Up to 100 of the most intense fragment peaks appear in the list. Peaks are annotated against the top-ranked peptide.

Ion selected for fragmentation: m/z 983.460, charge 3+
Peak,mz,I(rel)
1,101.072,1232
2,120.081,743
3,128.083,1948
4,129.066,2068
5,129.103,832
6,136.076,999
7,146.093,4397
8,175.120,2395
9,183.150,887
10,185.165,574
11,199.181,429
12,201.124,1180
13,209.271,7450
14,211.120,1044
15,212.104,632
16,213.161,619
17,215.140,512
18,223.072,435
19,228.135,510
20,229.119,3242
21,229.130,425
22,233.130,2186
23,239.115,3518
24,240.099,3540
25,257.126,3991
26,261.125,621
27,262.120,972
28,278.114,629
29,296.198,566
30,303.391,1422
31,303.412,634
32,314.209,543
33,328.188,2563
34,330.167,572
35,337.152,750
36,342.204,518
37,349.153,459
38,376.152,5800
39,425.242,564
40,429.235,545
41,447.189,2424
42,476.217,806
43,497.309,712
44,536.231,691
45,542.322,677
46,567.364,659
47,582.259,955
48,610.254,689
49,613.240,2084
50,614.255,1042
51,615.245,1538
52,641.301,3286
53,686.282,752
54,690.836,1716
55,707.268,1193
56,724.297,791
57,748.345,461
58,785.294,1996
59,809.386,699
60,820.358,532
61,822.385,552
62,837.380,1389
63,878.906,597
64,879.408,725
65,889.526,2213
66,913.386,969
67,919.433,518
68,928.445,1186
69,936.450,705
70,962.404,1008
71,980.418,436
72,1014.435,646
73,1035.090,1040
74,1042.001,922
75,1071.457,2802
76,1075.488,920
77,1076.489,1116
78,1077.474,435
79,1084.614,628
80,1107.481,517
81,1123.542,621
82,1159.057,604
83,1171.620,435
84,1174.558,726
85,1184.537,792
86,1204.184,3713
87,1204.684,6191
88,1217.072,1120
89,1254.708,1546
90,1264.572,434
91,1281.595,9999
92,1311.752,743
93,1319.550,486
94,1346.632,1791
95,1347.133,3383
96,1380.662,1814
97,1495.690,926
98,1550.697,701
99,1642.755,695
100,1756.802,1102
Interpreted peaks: 175.120 y1 +R | 613.240 y4 +C(+57.02)YD | 785.294 y6 +GD | 913.386 y7 +K | 1014.435 y8 +T | 1071.457 y9 +G | 536.231 y9²⁺ | 1184.537 y10 +I | 1281.595 y11 +P | 641.301 y11²⁺ | 1380.662 y12 +V | 690.836 y12²⁺ | 1495.690 y13 +D | 748.345 y13²⁺ | 1642.755 y14 +F | 1756.802 y15 +N | 878.906 y15²⁺ | 928.445 y16²⁺ +V | 1042.001 y18²⁺ +NL | 1123.542 y19²⁺ +Y | 1159.057 y20²⁺ +A | 1346.632 y23²⁺ +PYD | 257.126 b2 +QQ | 980.418 b8 | 1264.572 y11-NH3 | 919.433 y16-H2O²⁺ | 239.115 b2-H2O | 240.099 b2-NH3 | 337.152 b3-NH3 | 614.255 b5-H2O | 615.245 b5-NH3 | 686.282 b6-NH3 | 962.404 b8-H2O | 1075.488 b9-H2O | 1174.558 b10-H2O | 1550.697 b13-H2O | 101.072 a1 | 229.130 a2 | 185.165 internal LV-CO | 213.161 internal LV | 228.135 internal NL | 233.130 internal PY-CO | 261.125 internal PY | 262.120 internal NF | 278.114 internal YN | 349.153 internal AYN | 376.152 internal PYD | 425.242 internal DVPI | 447.189 internal PYDA | 476.217 internal VNFD | 497.309 internal PIGTK | 610.254 internal PYDAY | 724.297 internal PYDAYN | 120.081 imm. F | 136.076 imm. Y | 879.408 y15²⁺ isotope | 1076.489 b9-H2O isotope | 1347.133 y23²⁺ isotope
ID: QQPYDAYNLVNFDVPIGTKGDC(+57.02)YDR
Probability: 0.99
Modified residues: carbamidomethylation on C22; Molecular formula: C130H190N34O43S; Bond coverage: 18 of 24; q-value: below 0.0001; Protein's organism: Drosophila melanogaster; Observed mass: 2947.358 Da; Order not fixed by the main ion series: P3-D5, G20-D21, C22-D24

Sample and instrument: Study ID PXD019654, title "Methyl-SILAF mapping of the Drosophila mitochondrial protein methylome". organism=Drosophila melanogaster. Proteins were cut into peptides with trypsin. These are HCD spectra.